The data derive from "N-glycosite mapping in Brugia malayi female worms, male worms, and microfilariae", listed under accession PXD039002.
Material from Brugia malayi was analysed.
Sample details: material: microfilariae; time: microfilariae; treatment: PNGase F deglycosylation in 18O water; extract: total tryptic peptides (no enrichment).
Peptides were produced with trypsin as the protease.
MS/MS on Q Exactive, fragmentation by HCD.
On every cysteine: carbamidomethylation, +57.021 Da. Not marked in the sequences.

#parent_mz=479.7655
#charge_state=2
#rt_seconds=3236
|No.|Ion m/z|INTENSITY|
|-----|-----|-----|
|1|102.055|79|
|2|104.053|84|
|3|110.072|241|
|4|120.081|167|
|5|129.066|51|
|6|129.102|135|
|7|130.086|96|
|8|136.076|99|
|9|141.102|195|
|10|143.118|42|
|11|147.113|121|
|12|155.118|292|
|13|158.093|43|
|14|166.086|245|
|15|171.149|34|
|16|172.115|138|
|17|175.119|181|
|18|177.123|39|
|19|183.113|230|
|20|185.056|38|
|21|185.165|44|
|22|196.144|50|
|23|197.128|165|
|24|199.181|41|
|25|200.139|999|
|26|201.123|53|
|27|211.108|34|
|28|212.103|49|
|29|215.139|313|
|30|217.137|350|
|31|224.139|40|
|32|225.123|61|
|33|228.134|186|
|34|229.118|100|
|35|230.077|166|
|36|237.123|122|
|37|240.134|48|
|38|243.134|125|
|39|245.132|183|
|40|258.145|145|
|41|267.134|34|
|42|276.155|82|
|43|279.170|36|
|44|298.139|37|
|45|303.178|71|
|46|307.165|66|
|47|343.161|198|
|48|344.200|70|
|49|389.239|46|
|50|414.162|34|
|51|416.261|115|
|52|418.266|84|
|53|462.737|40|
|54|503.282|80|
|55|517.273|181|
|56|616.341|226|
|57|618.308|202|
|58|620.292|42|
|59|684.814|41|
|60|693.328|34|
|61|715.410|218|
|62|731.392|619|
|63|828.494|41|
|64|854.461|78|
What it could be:
1. NIIDNLEK [very high]
Monoisotopic mass: 957.5131 Da
Precursor error: +3.5 ppm
Bond coverage: 6 of 7
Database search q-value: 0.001
Protein match: Adenosine 5'-monophosphoramidase HINT3 (bma-hint-3, A0A0I9N5X2)
Position in protein: 138-145
Protein's organism: Brugia malayi
Precursor neutral mass: 957.516 Da
Order taken from the database: N1-I2
Labelled peaks: 200.139 -> a2, 731.392 -> y6, 618.308 -> y5, 343.161 -> internal-IDN, 228.134 -> b2, 258.145 -> y2-H2O, 129.102 -> y1-H2O, 147.113 -> y1, 130.086 -> y1-NH3, 276.155 -> y2, 503.282 -> y4, 102.055 -> imm(E), 389.239 -> y3, 211.108 -> b2-NH3